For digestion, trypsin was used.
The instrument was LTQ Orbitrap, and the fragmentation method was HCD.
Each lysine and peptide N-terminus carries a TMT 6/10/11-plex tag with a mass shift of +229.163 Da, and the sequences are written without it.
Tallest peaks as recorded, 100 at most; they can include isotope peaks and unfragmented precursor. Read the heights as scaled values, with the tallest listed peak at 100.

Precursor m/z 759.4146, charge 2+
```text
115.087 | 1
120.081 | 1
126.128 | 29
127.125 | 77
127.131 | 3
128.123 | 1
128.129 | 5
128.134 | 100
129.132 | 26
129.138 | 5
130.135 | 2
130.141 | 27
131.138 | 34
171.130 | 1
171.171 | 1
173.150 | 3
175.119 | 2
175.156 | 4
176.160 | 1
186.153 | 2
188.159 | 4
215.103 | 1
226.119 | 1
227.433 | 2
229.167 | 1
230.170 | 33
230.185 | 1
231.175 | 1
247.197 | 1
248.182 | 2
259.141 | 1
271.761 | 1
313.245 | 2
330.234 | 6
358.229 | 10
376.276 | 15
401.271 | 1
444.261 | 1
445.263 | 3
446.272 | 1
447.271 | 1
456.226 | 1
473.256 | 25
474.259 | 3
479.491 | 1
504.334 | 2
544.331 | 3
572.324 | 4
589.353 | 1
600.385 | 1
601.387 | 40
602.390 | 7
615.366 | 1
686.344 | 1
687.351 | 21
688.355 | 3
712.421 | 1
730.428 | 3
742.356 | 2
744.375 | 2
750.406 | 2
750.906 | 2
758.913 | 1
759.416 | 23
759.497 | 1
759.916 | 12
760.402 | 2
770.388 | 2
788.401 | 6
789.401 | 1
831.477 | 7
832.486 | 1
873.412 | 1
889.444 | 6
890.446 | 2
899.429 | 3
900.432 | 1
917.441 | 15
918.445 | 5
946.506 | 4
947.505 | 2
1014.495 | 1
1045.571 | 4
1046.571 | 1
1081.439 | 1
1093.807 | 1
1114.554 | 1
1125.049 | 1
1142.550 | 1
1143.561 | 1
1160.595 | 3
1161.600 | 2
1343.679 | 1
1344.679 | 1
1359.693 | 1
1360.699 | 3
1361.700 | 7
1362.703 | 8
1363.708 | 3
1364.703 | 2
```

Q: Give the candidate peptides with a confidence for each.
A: QDVDTEPQK - firm

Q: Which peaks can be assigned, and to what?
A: 376.276: y(1) +K | 504.334: y(2) +Q | 601.387: y(3) +P | 730.428: y(4) +E | 831.477: y(5) +T | 946.506: y(6) +D | 1045.571: y(7) +V | 1160.595: y(8) +D | 358.229: b(1) +Q | 473.256: b(2) +D | 572.324: b(3) +V | 687.351: b(4) +D | 788.401: b(5) +T | 917.441: b(6) +E | 1014.495: b(7) +P | 1142.550: b(8) +Q | 712.421: y(4)-H2O | 456.226: b(2)-NH3 | 770.388: b(5)-H2O | 899.429: b(6)-H2O | 330.234: a(1) | 445.263: a(2) | 544.331: a(3) | 760.402: a(5) | 889.444: a(6) | 1114.554: a(8) | 750.406: precursor-H2O^2 | 759.416: precursor^2 | 215.103: internal DV | 226.119: internal PQ | 230.170: whole tag | 126.128: tag reporter | 127.125: tag reporter | 127.131: tag reporter | 128.123: tag reporter | 128.129: tag reporter | 128.134: tag reporter | 129.132: tag reporter | 129.138: tag reporter | 130.135: tag reporter | 130.141: tag reporter | 131.138: tag reporter | 231.175: whole tag iso1 | 474.259: b(2) iso1 | 602.390: y(3) iso1 | 688.355: b(4) iso1 | 750.906: precursor-H2O^2 iso1 | 759.916: precursor^2 iso1 | 789.401: b(5) iso1 | 832.486: y(5) iso1 | 890.446: a(6) iso1 | 900.432: b(6)-H2O iso1 | 918.445: b(6) iso1 | 947.505: y(6) iso1 | 1046.571: y(7) iso1 | 1143.561: b(8) iso1 | 1161.600: y(8) iso1

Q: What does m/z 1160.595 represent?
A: The peak at m/z 1160.595 belongs to y(8), i.e. the last 8 residues (DVDTEPQK), charge 1+.

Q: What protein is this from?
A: Zinc finger CCCH domain-containing protein 13 (ZC3H13, Q5T200), residues 94 to 102.